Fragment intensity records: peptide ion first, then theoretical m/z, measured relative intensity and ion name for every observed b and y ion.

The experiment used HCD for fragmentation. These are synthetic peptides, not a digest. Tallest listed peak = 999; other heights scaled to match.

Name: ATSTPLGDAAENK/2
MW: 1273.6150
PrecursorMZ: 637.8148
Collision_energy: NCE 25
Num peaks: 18
147.113 91 y1
173.092 312 b2
261.156 50 y2
361.172 151 b4
390.198 33 y3
457.733 543 y9(2+)
461.235 52 y4
508.256 177 y10(2+)
532.273 91 y5
551.772 58 y11(2+)
602.296 118 y12(2+)
647.299 37 y6
704.321 182 y7
814.394 95 b9
817.405 61 y8
914.458 999 y9
1015.505 97 y10
1102.537 186 y11

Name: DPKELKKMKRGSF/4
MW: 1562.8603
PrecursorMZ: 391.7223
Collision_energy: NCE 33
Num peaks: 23
104.051 17 M immonium
166.086 719 y1
213.087 61 b2
253.118 49 y2
285.162 25 y7(3+)
297.672 22 y5(2+)
341.182 58 b3
356.205 124 b6(2+)
365.555 809 y9(3+)
408.569 49 y10(3+)
427.239 906 y7(2+)
437.924 23 b11(3+)
451.267 897 y11(3+)
466.241 109 y4
470.225 187 b4
483.618 999 y12(3+)
491.287 603 y8(2+)
547.829 256 y9(2+)
594.336 392 y5
612.350 567 y10(2+)
676.398 323 y11(2+)
725.376 365 y6
853.471 141 y7

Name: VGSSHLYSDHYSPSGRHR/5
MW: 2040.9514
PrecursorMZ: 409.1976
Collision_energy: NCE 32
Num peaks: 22
157.097 59 b2
175.119 453 y1
306.670 18 y5(2+)
312.178 64 y2
355.196 261 y6(2+)
366.185 317 y9(3+)
398.712 559 y7(2+)
404.527 48 y10(3+)
433.538 108 y11(3+)
468.220 48 b5
480.244 999 y8(2+)
487.892 258 y12(3+)
525.587 179 y13(3+)
548.773 331 y9(2+)
571.273 155 y14(3+)
600.284 65 y15(3+)
606.287 97 y10(2+)
649.803 258 y11(2+)
709.385 24 y6
731.335 246 y12(2+)
787.877 119 y13(2+)
796.417 23 y7

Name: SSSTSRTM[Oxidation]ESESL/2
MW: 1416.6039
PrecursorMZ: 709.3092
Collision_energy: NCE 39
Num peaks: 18
132.102 643 y1
175.071 394 b2
219.134 999 y2
262.103 25 b3
348.177 14 y3
363.151 14 b4
492.209 37 b9(2+)
535.725 21 b10(2+)
606.284 152 b6
707.332 84 b7
854.367 118 b8
983.410 209 b9
1055.467 48 y9
1070.442 101 b10
1156.515 44 y10
1199.484 153 b11
1243.547 41 y11
1286.516 24 b12

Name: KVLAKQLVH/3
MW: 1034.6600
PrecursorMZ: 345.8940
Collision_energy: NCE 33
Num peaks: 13
156.077 999 y1
228.171 14 b2
255.145 214 y2
312.695 47 y5(2+)
341.255 15 b3
348.214 32 y6(2+)
368.229 84 y3
404.756 41 y7(2+)
412.292 40 b4
454.290 12 y8(2+)
496.288 46 y4
624.383 44 y5
695.420 65 y6

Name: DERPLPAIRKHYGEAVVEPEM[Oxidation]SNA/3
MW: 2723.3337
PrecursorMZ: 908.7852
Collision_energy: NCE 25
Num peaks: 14
204.098 24 y2
291.130 42 y3
438.165 34 y4
588.846 29 b10(2+)
664.261 349 y6
738.907 28 b12(2+)
793.303 62 y7
831.939 51 b14(2+)
867.458 67 b15(2+)
916.992 199 b16(2+)
966.526 309 b17(2+)
1031.047 999 b18(2+)
1144.095 160 b20(2+)
1217.613 39 b21(2+)

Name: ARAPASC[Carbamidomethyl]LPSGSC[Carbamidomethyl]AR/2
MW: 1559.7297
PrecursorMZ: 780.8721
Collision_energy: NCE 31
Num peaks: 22
175.119 535 y1
228.146 506 b2
246.156 123 y2
299.183 332 b3
467.272 107 b5
631.784 409 y12(2+)
637.272 90 y6
658.298 218 b13(2+)
667.303 262 y13(2+)
714.335 233 b7
734.325 999 y7
745.354 110 y14(2+)
827.419 744 b8
847.409 253 y8
1007.440 188 y9
1011.504 109 b10
1094.472 369 y10
1165.509 114 y11
1262.562 892 y12
1315.588 143 b13
1333.599 646 y13
1386.625 156 b14